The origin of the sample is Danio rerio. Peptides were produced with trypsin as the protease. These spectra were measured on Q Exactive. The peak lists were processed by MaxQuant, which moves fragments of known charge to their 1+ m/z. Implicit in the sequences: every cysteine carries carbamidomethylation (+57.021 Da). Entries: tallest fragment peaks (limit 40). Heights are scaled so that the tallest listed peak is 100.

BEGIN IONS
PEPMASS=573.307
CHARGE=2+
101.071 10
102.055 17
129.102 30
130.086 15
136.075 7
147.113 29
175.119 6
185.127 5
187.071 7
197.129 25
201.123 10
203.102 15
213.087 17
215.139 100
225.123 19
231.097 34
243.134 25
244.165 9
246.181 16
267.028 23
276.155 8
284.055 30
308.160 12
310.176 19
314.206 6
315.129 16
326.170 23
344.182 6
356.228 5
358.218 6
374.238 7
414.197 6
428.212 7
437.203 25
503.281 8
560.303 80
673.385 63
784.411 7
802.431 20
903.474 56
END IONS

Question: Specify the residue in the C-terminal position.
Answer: Residue: lysine (K).

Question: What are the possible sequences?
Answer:
1. ELTELGEQVK	0.99

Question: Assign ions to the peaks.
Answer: 101.071: imm. Q, 102.055: a1+, 129.102: y1-H2O+, 130.086: y1-NH3+, 147.113: y1+, 187.071: GE internal, 203.102: TE-CO internal, 213.087: TE-H2O internal, 215.139: a2+, 225.123: b2-H2O+, 231.097: TE internal, 243.134: b2+, 246.181: y2+, 315.129: GEQ internal, 326.170: b3-H2O+, 344.182: b3+, 356.228: y3-H2O+, 374.238: y3+, 414.197: GEQV internal, 428.212: LGEQ internal, 503.281: y4+, 560.303: y5+, 673.385: y6+, 784.411: y7-H2O+, 802.431: y7+, 903.474: y8+